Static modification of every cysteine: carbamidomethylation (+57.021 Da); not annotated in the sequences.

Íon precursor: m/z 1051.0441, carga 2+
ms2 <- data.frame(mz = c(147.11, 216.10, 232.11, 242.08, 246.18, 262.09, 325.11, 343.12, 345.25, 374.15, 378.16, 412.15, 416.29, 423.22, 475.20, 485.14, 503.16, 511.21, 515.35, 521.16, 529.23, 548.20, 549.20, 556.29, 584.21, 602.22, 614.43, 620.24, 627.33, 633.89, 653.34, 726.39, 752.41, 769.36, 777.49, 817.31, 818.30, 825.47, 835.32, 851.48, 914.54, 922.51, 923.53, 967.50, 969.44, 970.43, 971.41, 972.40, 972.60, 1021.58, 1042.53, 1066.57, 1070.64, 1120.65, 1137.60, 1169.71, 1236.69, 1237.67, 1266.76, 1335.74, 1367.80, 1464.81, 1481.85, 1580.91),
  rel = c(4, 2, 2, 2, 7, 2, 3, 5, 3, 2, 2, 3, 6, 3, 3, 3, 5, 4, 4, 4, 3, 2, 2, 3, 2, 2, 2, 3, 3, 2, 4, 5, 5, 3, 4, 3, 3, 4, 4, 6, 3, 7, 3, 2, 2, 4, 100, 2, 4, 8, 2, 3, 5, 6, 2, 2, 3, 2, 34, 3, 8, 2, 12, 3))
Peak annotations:
| m/z | ion |
|---|---|
| 147.11 | y1 |
| 242.08 | b3-18 |
| 246.18 | y2 |
| 343.12 | b4-18 |
| 345.25 | y3 |
| 374.15 | internal CVN |
| 416.29 | y4 |
| 475.20 | internal TCVN |
| 503.16 | b5-18 |
| 515.35 | y5 |
| 521.16 | b5 |
| 602.22 | b6-18 |
| 614.43 | y6 |
| 620.24 | b6 |
| 633.89 | y12^2 |
| 653.34 | internal PVVGHY |
| 777.49 | y7 |
| 817.31 | b8-18 |
| 818.30 | b8-17 |
| 835.32 | b8 |
| 914.54 | y8 |
| 1042.53 | precursor-17^2 |
| 1070.64 | y10 |
| 1169.71 | y11 |
| 1266.76 | y12 |
| 1367.80 | y13 |
| 1464.81 | y14-17 |
| 1481.85 | y14 |
| 1580.91 | y15 |
Putative peptide: DGSTCVNTPVVGHYVVAVVK (0.99)
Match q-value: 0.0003
Protein match: Inhibitor of carbonic anhydrase isoform X1 (LOC103678998, A0A384DI55)
Residues: 433-452
Precursor neutral mass: 2100.074 Da
Residues whose order the peaks leave open: D1-C5, V11-G12

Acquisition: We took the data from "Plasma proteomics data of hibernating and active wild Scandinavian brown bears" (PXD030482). The sample was prepared from Ursus arctos arctos. Sample conditions: material: blood plasma (EDTA); extract: 50K MWCO filter permeate. The enzyme used for digestion was trypsin. Instrument = Q Exactive HF; fragmentation = HCD.